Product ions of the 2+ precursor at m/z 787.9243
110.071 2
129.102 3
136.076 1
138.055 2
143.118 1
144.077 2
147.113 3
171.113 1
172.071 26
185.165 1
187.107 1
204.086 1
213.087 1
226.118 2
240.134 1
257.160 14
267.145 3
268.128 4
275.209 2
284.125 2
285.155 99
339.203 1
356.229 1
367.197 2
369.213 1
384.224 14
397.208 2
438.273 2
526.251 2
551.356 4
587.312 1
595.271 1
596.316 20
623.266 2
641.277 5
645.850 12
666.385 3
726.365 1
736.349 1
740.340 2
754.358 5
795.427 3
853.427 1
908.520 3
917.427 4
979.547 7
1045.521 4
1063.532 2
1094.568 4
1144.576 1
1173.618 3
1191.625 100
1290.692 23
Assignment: NGIVPDAIEDIYKK (confident, 99%)
Formula: C71H115N17O23; Calculated mass: 1573.8352 Da; Matched intensity: 91%; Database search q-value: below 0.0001; Organism: Nezara viridula; Order taken from the database: N1-G2, A7-I8
Assigned peaks: 129.10 [y1-H2O], 136.08 [imm(Y)], 143.12 [int. GI-CO], 144.08 [a2], 147.11 [y1], 171.11 [int. GI], 172.07 [b2], 213.09 [int. PD], 257.16 [a3], 267.15 [b3-H2O], 268.13 [b3-NH3], 275.21 [y2], 284.13 [int. PDA], 285.16 [b3], 356.23 [a4], 367.20 [b4-NH3], 384.22 [b4], 397.21 [int. PDAI], 438.27 [y3], 526.25 [int. PDAIE], 551.36 [y4], 587.31 [y10-H2O++], 596.32 [y10++], 641.28 [int. PDAIED], 645.85 [y11++], 666.39 [y5], 795.43 [y6], 979.55 [y8], 1094.57 [y9], 1173.62 [y10-H2O], 1191.63 [y10], 1290.69 [y11]

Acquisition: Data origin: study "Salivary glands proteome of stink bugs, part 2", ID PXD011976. The sample was prepared from Nezara viridula. Conditions of this sample: material: salivary glands; sex and stage: mature female; extract: soluble protein extract, trypsin digest. The protease used was trypsin. The peptides were measured on Q Exactive Plus.